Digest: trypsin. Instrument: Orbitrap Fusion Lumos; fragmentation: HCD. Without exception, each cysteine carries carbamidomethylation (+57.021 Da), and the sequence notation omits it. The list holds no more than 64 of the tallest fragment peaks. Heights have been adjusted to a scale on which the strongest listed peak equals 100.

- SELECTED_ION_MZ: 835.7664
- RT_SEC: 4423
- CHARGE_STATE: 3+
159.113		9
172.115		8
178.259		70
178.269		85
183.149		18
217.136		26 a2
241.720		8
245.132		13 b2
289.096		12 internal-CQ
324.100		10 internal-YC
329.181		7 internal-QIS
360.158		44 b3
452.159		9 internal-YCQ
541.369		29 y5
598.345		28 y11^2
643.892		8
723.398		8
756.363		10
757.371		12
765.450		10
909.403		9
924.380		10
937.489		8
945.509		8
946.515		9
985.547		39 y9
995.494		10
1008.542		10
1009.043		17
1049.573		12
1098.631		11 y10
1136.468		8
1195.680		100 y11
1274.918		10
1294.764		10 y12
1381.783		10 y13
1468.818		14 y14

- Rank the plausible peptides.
  1. MLDLYCQISSVPIGYSHPALLK (confidence 0.99)

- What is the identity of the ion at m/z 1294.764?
  Peak at m/z 1294.764, assigned y12: the last 12 residues (VPIGYSHPALLK), charge 1+.

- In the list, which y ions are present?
  y5, y9, y10, y11, y12, y13 and y14.